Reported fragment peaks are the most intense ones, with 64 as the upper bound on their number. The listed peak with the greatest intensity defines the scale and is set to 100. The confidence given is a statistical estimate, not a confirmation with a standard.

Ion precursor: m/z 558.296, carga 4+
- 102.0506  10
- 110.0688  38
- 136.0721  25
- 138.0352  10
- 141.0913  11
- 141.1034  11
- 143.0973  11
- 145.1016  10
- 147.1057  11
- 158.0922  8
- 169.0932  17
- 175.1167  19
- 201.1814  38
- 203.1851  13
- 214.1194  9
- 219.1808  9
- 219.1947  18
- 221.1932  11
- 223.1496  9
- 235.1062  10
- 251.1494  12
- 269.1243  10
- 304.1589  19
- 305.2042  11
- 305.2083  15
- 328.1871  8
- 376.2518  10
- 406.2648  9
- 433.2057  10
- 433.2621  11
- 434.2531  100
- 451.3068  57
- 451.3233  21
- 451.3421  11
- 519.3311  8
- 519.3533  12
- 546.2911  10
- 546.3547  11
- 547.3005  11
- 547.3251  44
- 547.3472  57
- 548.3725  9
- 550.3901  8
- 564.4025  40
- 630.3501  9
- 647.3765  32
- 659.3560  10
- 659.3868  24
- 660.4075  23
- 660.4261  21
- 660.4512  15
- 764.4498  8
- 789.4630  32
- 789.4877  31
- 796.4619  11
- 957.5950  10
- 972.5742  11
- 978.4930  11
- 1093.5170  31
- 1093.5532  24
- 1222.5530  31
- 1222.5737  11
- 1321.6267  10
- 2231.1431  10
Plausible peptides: {"(+304.21)-RADMAEDEVLHLIEER": "99%"}
Calculated mass: 2229.1366 Da | Bond coverage: 10 of 15 | Source protein: cysteine--tRNA ligase (Ahy_B09g099866, A0A444XV50) | Location: 451-466 | Organism: Arachis hypogaea | Residues whose order the peaks leave open: R1-D3, M4-E6, L10-H11
Fragment matches:
- imm. H, 110.07
- y1-NH3, 158.09
- y1, 175.12
- y2, 304.16
- whole tag, 305.21
- y3, 433.21
- y4, 546.29
- b3-NH3, 630.35
- b3, 647.38
- y5, 659.36
- b6, 978.49
- b7, 1093.52
- b8, 1222.57
- b9, 1321.63

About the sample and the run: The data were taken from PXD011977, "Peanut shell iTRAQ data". The sample was sourced from Arachis hypogaea. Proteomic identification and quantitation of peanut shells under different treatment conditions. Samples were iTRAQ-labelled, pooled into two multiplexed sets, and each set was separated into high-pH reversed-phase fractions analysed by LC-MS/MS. Sample conditions: run type: fraction series; material: shell; extract: high-pH reversed-phase peptide fraction; itraq channels: mixed treatment conditions. Digestion enzyme: trypsin. Analysis was carried out on TripleTOF 5600.